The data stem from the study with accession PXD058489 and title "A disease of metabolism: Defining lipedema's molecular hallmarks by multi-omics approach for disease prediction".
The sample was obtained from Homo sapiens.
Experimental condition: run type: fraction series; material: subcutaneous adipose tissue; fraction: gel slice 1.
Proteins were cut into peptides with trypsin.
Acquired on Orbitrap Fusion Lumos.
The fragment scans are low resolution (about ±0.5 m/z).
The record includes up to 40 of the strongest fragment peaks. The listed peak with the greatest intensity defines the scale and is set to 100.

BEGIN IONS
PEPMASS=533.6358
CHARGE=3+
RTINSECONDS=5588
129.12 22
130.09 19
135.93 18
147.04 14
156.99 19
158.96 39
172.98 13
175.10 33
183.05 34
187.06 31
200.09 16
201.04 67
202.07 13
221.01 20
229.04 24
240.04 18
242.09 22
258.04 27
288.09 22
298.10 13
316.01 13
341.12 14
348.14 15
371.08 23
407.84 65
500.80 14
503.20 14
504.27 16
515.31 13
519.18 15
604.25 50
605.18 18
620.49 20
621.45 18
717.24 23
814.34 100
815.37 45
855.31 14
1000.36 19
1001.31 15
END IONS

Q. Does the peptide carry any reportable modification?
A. None to report.

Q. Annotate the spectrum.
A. 175.10: y1 | 503.20: y4 | 604.25: y5 | 717.24: y6 | 240.04: y6^3 | 814.34: y7 | 407.84: y7^2 | 1000.36: y8 | 500.80: y8^2 | 229.04: b2 | 156.99: y1-18 | 201.04: a2 | 158.96: imm. W | 605.18: y5 13C | 815.37: y7 13C | 1001.31: y8 13C

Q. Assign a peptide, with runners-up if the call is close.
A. EVLQEWPLTTVKR [firm]